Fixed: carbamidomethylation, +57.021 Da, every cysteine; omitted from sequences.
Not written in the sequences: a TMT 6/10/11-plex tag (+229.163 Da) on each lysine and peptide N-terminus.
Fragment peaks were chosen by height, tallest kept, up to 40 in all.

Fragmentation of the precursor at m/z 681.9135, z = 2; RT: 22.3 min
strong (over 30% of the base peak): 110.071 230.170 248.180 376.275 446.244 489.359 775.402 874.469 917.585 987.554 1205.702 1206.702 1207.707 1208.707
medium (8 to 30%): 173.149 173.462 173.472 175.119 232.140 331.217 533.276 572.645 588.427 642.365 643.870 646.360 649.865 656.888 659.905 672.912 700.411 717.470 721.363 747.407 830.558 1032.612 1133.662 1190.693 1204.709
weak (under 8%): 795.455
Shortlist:
- TDSLEVLK (confidence 99%)
Modified residues: only the fixed ones; Precursor error: -3.5 ppm; Explained intensity: 50%; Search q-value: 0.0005; Protein match: Deoxyhypusine hydroxylase (LIA1, G0S556); Residues: 114-121; Taxon: Chaetomium thermophilum; Order not shown by the fragments: none
Assignments: y1 at 376.275 | y2 at 489.359 | y3 at 588.427 | y4 at 717.470 | y5 at 830.558 | y6 at 917.585 | y7 at 1032.612 | b1 at 331.217 | b2 at 446.244 | b3 at 533.276 | b4 at 646.360 | b5 at 775.402 | b6 at 874.469 | b7 at 987.554 | a5 at 747.407 | parent-H2O(2+) at 672.912 | cleaved tag at 230.170

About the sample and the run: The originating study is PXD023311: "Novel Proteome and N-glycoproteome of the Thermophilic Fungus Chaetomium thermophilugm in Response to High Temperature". The sample was prepared from Thermochaetoides thermophila. The proteins were cleaved with trypsin. Run on Q Exactive Plus, fragmented with HCD.